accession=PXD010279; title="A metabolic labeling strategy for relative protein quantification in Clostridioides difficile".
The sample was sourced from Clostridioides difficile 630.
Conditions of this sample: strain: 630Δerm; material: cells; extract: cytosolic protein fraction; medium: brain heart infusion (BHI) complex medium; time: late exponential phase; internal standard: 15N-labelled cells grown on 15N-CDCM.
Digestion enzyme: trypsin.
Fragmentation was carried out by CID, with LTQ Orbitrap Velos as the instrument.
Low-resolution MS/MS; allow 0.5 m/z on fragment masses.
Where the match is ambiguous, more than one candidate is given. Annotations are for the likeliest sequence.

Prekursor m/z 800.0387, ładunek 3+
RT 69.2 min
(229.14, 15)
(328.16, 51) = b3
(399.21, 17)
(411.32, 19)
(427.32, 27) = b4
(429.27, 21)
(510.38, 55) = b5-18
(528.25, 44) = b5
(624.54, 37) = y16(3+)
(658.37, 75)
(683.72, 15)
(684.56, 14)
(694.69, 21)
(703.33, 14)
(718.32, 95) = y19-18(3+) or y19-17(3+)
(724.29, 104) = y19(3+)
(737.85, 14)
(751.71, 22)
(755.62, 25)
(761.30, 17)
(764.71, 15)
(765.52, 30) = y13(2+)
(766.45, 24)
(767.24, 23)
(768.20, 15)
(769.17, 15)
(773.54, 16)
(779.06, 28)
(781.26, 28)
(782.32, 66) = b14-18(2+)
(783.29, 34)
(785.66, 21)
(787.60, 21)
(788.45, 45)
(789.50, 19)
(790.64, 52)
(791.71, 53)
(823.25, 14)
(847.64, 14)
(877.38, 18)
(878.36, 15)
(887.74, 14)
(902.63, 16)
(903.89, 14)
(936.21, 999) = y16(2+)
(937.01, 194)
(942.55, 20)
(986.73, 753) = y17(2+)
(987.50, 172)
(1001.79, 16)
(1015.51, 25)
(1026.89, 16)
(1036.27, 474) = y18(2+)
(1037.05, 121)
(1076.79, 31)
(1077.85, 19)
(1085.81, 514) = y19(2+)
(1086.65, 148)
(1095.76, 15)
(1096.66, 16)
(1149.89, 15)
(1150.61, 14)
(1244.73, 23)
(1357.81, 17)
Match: VEVVTPEDYM[+15.9949]GDVMGDLNSRR
Match confidence: 50%
Could also be: VEVVTPEDYMGDVM[+15.9949]GDLNSRR (40%)
Species: Clostridioides difficile
Neutral mass: 2397.094 Da